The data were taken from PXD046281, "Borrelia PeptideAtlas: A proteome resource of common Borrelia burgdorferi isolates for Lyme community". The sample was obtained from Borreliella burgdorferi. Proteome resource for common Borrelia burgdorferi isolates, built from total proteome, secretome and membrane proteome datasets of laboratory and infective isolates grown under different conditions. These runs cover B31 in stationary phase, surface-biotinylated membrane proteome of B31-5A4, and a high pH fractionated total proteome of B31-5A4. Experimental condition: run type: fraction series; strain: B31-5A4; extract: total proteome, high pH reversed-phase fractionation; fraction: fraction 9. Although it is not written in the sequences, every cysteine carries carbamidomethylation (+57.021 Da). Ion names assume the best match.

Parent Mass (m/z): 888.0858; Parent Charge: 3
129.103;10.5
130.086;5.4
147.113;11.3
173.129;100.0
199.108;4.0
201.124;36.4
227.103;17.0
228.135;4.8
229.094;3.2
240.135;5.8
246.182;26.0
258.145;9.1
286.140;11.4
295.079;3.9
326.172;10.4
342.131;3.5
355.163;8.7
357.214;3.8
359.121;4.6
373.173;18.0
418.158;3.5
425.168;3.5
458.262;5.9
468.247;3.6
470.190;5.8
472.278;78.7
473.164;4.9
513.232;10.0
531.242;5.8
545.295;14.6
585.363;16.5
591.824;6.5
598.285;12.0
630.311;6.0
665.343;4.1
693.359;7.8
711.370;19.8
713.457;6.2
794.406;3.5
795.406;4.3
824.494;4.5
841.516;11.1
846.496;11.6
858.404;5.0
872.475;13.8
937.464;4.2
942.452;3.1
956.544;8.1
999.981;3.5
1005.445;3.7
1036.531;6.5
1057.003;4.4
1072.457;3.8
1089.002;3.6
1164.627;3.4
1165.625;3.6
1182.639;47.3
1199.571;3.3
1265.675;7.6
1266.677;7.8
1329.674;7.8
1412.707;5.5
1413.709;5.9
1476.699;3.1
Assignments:
mz,ion
147.113,y1+
246.182,y2+
472.278,y4+
585.363,y5+
713.457,y6+
841.516,y7+
956.544,y8+
1182.639,y10+
591.824,y10++
1329.674,y11+
665.343,y11++
1476.699,y12+
795.406,y13++
1089.002,y18++
201.124,b2+
258.145,b3+
373.173,b4+
129.103,y1-H2O+
130.086,y1-NH3+
357.214,y3-H2O+
824.494,y7-NH3+
1164.627,y10-H2O+
1265.675,y11-CH4SO+
1412.707,y12-CH4SO+
1057.003,y18-CH4SO++
240.135,b3-H2O+
355.163,b4-H2O+
468.247,b5-H2O+
173.129,a2+
199.108,int PE-CO
227.103,int PE
228.135,int LN
286.140,int LGD
295.079,int M(+15.99)M(+15.99)
326.172,int PEV
342.131,int PED
470.190,int PEDQ
598.285,int PEDQK
711.370,int PEDQKL
1165.625,y10-H2O+ iso1
1266.677,y11-CH4SO+ iso1
1413.709,y12-CH4SO+ iso1
Candidate: SLGDLNN(+0.98)DKN(+0.98)LM(+15.99)M(+15.99)PEDQKLPEVK (prob. 35%); SLGDLN(+0.98)NDKN(+0.98)LM(+15.99)M(+15.99)PEDQKLPEVK (prob. 30%); SLGDLN(+0.98)N(+0.98)DKNLM(+15.99)M(+15.99)PEDQKLPEVK (prob. 20%)
These differ only in where the modification sits.